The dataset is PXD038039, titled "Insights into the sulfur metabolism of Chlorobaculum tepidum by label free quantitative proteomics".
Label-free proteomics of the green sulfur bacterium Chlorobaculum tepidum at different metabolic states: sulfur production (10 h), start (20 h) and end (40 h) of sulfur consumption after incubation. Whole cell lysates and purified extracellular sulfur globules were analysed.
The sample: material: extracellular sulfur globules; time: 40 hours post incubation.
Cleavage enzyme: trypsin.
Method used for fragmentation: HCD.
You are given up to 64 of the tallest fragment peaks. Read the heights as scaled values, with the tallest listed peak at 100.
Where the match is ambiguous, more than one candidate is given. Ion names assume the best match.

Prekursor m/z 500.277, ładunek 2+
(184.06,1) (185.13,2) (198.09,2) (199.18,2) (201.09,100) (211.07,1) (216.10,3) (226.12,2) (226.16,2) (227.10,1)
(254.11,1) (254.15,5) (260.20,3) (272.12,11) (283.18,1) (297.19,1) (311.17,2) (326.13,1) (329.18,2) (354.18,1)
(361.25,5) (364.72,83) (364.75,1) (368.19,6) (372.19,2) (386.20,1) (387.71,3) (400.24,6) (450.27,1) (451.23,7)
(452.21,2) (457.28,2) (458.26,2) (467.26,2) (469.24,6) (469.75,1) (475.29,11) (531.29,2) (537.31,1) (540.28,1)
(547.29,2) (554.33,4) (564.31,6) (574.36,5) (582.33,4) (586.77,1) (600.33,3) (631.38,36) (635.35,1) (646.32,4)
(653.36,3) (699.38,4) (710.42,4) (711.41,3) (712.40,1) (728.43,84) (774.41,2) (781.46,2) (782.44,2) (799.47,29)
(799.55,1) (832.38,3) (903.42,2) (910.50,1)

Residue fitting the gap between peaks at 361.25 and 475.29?
Observed 114.04, residue mass 114.04, matched to asparagine (N).

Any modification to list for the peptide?
None.

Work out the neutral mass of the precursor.
Applying (m/z − 1.00728) × 2 yields 998.539 Da.

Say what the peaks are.
y2 260.20 | y3 361.25 | y4 475.29 | y5 574.36 | y6 631.38 | y7 728.43 | y7++ 364.72 | y8 799.47 | y8++ 400.24 | b2 201.09 | b3 272.12 | y4-H2O 457.28 | y4-NH3 458.26 | y7-H2O 710.42 | y7-NH3 711.41 | y8-H2O 781.46 | y8-NH3 782.44 | y9-H2O 910.50 | b3-H2O 254.11 | int. NT-H2O 198.09 | int. NT 216.10 | int. APG 226.12 | int. PGV 254.15 | int. NTL-H2O 311.17 | int. NTL 329.18 | int. PGVN 368.19 | int. GVNT 372.19 | int. PGVNT 469.24 | int. PGVNTL 582.33

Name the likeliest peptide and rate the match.
AEAPGVNTLK
Chance of being right: 99%
Other contenders: n/a

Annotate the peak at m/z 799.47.
It is y8 at m/z 799.47: the last 8 residues (APGVNTLK), charge 1+.

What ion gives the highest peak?
The peak at m/z 201.09 is the ion b2, which here means the first 2 residues (AE), charge 1+.